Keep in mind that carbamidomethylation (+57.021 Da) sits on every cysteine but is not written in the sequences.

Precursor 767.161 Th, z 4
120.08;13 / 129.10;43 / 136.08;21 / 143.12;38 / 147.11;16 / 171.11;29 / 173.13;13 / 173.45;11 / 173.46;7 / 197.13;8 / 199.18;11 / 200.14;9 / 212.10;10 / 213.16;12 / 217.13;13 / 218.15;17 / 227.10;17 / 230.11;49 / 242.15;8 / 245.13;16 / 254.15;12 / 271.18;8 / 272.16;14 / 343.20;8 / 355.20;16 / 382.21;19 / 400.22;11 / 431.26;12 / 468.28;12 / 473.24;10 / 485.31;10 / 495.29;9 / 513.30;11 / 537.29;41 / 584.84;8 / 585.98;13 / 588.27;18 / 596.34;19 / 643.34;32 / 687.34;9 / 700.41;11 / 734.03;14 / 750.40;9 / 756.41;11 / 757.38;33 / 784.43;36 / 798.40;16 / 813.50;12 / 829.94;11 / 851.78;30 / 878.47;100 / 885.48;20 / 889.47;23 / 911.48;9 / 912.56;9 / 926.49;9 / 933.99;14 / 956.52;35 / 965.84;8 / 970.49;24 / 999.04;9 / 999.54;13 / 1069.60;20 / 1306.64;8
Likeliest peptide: GLTQISDPEKLQPFIDDVIAKNPDNVAK (prob. 99%)
Modified residues: none; Monoisotopic mass: 3064.6081 Da; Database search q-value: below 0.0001; Protein: Glutamine--tRNA ligase (glnS, A0AA86AL08)
Peak annotations: {"Imm-F": 120.08, "y1-H2O": 129.10, "a2": 143.12, "y1": 147.11, "b2": 171.11, "y2-H2O": 200.14, "int. NP": 212.10, "int. VI": 213.16, "int. PF-CO": 217.13, "y2": 218.15, "int. PE": 227.10, "int. TQ": 230.11, "int. QI": 242.15, "int. PF": 245.13, "b3-H2O": 254.15, "b3": 272.16, "int. LTQ": 343.20, "int. PEK": 355.20, "b4-H2O": 382.21, "b4": 400.22, "y4": 431.26, "int. PEKL": 468.28, "int. PFID": 473.24, "a5": 485.31, "b5-H2O": 495.29, "b5": 513.30, "y11 2+": 584.84, "y16 3+": 585.98, "int. PFIDD": 588.27, "int. PEKLQ": 596.34, "y6": 643.34, "int. PFIDDV": 687.34, "y14 2+": 756.41, "y7": 757.38, "y21 3+": 784.43, "y15 2+": 829.94, "y23 3+": 851.78, "y16 2+": 878.47, "y8": 885.48, "y24 3+": 889.47, "y17-NH3 2+": 933.99, "y9": 956.52, "y26 3+": 965.84, "y18 2+": 999.04, "y18 2+ isotope": 999.54, "y10": 1069.60}

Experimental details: Species in the dataset: Sulfurospirillum multivorans and Sulfurospirillum cavolei NBRC 109482. The sample: material: cells; extract: crude extract, short SDS gel cleanup. The peptides come from proteins digested with trypsin. The mass spectrometer used was Orbitrap Fusion, with HCD as the fragmentation method.